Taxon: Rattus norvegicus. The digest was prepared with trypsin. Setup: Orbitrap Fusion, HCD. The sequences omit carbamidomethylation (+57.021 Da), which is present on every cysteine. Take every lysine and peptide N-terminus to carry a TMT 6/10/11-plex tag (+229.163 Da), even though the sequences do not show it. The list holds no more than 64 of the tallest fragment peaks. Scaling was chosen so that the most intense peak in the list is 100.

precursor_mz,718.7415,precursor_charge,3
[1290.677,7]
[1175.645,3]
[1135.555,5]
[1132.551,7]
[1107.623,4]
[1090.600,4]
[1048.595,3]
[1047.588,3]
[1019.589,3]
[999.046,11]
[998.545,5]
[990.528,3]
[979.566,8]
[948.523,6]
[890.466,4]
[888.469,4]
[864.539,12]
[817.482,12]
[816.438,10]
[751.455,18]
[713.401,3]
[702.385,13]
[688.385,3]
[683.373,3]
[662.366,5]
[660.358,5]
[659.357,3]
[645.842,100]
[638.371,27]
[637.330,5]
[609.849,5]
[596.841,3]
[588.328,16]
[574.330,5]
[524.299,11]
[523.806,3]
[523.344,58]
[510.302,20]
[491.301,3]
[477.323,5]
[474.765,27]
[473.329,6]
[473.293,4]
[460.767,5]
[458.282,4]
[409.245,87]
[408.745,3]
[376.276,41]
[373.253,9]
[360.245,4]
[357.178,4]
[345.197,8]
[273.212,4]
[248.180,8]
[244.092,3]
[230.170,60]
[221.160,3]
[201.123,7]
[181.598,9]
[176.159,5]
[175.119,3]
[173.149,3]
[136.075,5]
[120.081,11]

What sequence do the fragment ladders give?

The precursor has m/z 718.7415 and charge 3+, which gives a neutral mass of 2153.203 Da.

y series, C-terminal end first, starting from the mass of water plus a proton (19.018):
y1 376.276: +357.258 = K(+229.16)
y2 523.344: +147.068 = F
y3 638.371: +115.027 = D
y4 751.455: +113.084 = L/I
y5 864.539: +113.084 = L/I
y6 979.566: +115.027 = D
y7 1107.623: +128.057 = Q
Interval from the last y ion to the full peptide (MH+): 1046.59 = a gap, left open

Starting from a proton (1.007), the b series reads from the N-terminus:
b1 345.197: +344.190 = D with the terminal +229.16
b3 817.482: +472.285 = a gap, perhaps D + K(+229.16)
b4 948.523: +131.041 = M
b5 1047.588: +99.065 = V
b6 1175.645: +128.057 = Q
b7 1290.677: +115.032 = D

The steps fix D{472.285}MVQDLLDFK, where a mass stands for residues that they leave open. L = Leu or Ile.

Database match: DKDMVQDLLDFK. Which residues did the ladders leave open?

472.285 Da is K[TMT6plex]D, whose residues add up to 472.285.
The whole peptide comes to 2153.201 Da, against 2153.203 measured.

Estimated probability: 99%
Marked peaks: 376.276 -> y1 | 523.344 -> y2 | 638.371 -> y3 | 751.455 -> y4 | 864.539 -> y5 | 979.566 -> y6 | 1107.623 -> y7 | 345.197 -> b1 | 817.482 -> b3 | 409.245 -> b3 2+ | 948.523 -> b4 | 474.765 -> b4 2+ | 1047.588 -> b5 | 524.299 -> b5 2+ | 1175.645 -> b6 | 588.328 -> b6 2+ | 1290.677 -> b7 | 645.842 -> b7 2+ | 702.385 -> b8 2+ | 816.438 -> b10 2+ | 1090.600 -> y7-NH3 | 637.330 -> b7-NH3 2+ | 1019.589 -> a5 | 244.092 -> internal QD | 357.178 -> internal QDL | 473.293 -> internal KD | 120.081 -> imm(F) | 230.170 -> tag ion | 1048.595 -> b5 13C